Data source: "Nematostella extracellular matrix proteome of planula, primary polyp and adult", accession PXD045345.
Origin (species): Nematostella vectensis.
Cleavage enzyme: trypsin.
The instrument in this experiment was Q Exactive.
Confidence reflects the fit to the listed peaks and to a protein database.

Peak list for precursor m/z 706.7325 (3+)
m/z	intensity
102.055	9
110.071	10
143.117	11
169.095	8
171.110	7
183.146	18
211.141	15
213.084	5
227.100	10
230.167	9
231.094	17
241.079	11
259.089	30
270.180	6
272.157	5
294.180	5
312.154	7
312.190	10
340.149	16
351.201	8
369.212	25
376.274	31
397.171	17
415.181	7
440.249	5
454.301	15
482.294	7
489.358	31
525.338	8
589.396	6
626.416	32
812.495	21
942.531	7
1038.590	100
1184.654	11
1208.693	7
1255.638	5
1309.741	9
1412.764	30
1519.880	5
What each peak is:
376.274,y1
489.358,y2
626.416,y3
812.495,y4
1038.590,y6
1208.693,y8
1309.741,y9
1519.880,y11
259.089,b2
415.181,b4
241.079,b2-H2O
340.149,b3-H2O
397.171,b4-H2O
102.055,a1
231.094,a2
169.095,internal-AP
183.146,internal-PL-CO
211.141,internal-PL
227.100,internal-PE
270.180,internal-VGI
272.157,internal-LTG
294.180,internal-PLT-H2O
312.190,internal-PLT
369.212,internal-PLTG
482.294,internal-PLTGI
110.071,imm H
230.167,intact tag
Sequence: EEVGIAPLTGIPEWHLK(+229.16)
Estimated confidence: confident
Modified residues: a TMT 6/10/11-plex tag on K17
Chemical formula: C96[13C]4H157N22[15N]O27
Monoisotopic mass: 2117.1724 Da
Explained intensity: 79%
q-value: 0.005
Protein match: NADH dehydrogenase [ubiquinone] iron-sulfur protein 4, mitochondrial (NEMVEDRAFT_v1g236104, A7SYP5)
Organism: Nematostella vectensis
Neutral mass: 2117.176 Da